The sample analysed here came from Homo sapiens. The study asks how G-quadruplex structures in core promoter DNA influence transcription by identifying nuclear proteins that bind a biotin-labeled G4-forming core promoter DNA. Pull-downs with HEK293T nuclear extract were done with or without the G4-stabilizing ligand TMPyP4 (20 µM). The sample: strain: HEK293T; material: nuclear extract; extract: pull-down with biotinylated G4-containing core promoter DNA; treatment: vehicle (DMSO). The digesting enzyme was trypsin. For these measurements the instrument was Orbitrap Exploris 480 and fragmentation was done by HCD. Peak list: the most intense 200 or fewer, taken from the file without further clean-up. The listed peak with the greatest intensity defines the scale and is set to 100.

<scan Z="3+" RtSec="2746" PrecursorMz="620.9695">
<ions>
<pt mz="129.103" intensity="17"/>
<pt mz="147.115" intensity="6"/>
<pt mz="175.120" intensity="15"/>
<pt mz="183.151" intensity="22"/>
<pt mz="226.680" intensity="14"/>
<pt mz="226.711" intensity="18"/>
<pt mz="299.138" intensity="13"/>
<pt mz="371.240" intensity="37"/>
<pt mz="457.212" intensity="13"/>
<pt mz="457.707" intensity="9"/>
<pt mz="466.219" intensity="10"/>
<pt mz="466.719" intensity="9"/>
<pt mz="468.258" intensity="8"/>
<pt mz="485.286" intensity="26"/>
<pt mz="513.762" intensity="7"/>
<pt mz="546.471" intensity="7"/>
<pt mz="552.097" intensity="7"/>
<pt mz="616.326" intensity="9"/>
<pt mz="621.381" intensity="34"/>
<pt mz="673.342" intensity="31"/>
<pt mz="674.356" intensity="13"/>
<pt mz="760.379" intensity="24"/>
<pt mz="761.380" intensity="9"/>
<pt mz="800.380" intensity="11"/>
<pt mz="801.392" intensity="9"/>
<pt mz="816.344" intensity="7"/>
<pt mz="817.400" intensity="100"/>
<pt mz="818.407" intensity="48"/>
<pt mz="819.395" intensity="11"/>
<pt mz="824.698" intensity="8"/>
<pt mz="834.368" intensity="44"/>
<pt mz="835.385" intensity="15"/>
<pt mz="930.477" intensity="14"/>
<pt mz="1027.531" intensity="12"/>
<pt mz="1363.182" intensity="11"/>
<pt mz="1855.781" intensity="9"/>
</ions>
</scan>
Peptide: GGTTMKEEPLGSGMNPVR
Posterior probability: 0.99
Alternative assignments: none
Modifications: none; Formula: C76H129N23O27S2; Calculated mass: 1859.8870 Da; Intensity explained: 71%; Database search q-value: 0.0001; Species: Homo sapiens; Precursor neutral mass: 1859.887 Da; Stretches of unproven order: G1-E8, P16-V17
Fragment assignments: 817.400: y8, 818.407: y8 isotope, 834.368: b8, 371.240: y3, 673.342: y6, 485.286: y4, 760.379: y7, 175.120: y1, 835.385: b17-NH3++, 930.477: y9, 299.138: b4-H2O, 457.212: b9-H2O++, 1027.531: y10, 800.380: y8-NH3, 466.219: b9++, 457.707: b9-NH3++, 761.380: y7 isotope, 616.326: y5, 466.719: b9++ isotope, 468.258: y4-NH3, 816.344: b8-H2O